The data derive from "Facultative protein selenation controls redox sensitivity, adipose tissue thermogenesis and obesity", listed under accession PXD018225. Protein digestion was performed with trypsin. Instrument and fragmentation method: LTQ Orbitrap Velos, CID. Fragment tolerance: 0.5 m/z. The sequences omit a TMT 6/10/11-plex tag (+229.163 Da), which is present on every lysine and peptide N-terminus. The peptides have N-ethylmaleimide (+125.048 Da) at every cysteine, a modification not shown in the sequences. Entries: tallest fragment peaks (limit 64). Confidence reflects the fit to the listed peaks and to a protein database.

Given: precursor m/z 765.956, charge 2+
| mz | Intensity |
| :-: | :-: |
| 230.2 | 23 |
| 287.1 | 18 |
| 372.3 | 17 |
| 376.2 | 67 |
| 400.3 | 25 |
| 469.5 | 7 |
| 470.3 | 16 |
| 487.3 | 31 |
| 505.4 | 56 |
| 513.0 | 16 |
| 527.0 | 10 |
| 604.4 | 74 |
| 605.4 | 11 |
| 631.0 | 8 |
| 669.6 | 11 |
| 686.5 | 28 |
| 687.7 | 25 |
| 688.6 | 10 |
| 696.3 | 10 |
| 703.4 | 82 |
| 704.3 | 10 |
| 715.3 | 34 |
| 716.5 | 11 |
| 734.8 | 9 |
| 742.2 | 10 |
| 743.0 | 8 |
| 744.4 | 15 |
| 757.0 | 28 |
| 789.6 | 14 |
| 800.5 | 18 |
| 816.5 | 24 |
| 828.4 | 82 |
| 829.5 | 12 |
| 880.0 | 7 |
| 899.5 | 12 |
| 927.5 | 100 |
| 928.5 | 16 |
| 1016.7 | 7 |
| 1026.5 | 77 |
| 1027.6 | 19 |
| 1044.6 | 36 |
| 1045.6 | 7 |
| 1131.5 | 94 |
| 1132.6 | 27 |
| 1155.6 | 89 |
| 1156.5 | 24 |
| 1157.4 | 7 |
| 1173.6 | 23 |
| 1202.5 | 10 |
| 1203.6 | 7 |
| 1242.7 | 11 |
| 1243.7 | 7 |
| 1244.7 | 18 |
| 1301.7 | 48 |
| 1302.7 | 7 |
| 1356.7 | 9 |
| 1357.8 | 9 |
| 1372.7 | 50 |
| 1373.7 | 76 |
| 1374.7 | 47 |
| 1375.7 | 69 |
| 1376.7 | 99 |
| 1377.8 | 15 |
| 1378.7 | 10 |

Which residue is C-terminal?
Lysine, symbol K.

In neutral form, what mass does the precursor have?
Neutral mass: 1529.897 Da; formula: (m/z − 1.00728) × 2.

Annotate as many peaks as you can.
y1 376.2
y2 505.4
y3 604.4
y4 703.4
y5 816.5
y6 1044.6
y7 1131.5
y8 1244.7
b1 287.1
b2 400.3
b3 487.3
b4 715.3
b5 828.4
b6 927.5
b7 1026.5
b8 1155.6
a2 372.3
a6 899.5
precursor-H2O^2+ 757.0
y3 13C 605.4
y4 13C 704.3
b4 13C 716.5
b5 13C 829.5
b6 13C 928.5
y6 13C 1045.6
y7 13C 1132.6
b8 13C 1156.5

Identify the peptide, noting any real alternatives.
GISCIVVEK [99%]

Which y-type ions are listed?
y1, y2, y3, y4, y5, y6, y7 and y8.

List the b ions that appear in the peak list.
b1, b2, b3, b4, b5, b6, b7 and b8.